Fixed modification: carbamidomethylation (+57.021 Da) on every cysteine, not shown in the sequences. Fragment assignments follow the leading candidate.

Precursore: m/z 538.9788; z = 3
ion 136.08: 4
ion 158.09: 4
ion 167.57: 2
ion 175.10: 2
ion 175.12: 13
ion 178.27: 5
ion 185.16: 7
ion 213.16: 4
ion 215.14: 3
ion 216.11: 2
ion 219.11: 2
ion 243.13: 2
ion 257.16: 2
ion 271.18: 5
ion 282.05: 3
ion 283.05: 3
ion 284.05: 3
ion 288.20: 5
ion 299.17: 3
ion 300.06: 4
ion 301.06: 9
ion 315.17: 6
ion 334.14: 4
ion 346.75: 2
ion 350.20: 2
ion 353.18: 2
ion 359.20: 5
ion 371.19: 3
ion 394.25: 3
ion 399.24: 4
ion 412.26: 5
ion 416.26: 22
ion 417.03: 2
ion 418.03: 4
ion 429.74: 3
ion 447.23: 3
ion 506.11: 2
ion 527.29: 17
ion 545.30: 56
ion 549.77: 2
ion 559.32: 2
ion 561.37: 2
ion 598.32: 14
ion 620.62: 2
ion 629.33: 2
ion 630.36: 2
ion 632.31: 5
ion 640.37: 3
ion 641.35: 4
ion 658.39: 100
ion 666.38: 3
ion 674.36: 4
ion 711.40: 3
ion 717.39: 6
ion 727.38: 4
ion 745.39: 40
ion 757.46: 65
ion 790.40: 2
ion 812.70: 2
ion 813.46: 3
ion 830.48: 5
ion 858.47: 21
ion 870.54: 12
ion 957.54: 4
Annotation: y1-NH3 (158.09), y1 (175.12), internal-LV-CO (185.16), internal-LV (213.16), internal-LE-CO (215.14), internal-AF (219.11), internal-LE (243.13), a3 (271.18), y2 (288.20), b3 (299.17), internal-DAF (334.14), internal-LEQ-H2O (353.18), internal-LEQ (371.19), b4-H2O (394.25), y3-NH3 (399.24), b4 (412.26), y3 (416.26), b8²⁺ (429.74), b5 (527.29), y4 (545.30), b6 (598.32), y5-H2O (640.37), y5 (658.39), a7 (717.39), b7-H2O (727.38), b7 (745.39), y6 (757.46), a8 (830.48), b8 (858.47), y7 (870.54), b9 (957.54)
Proposed peptide: [+26.0157]-SGKLDAFLVLEQLR
ID confidence: highly likely, 85%
Modifications: an acetaldehyde adduct on the N-terminus; Share of listed intensity explained: 81%; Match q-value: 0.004; Residues whose order the peaks leave open: S1-K3

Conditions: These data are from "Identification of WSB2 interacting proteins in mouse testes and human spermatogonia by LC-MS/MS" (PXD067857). The study covers Homo sapiens and Mus musculus. Sample conditions: material: testis lysate; treatment: anti-WSB2 pull-down. Proteolysis: trypsin. Measurements were performed with Orbitrap Fusion Lumos as the instrument. Fragments with a clear isotope pattern were recalculated as singly charged ions.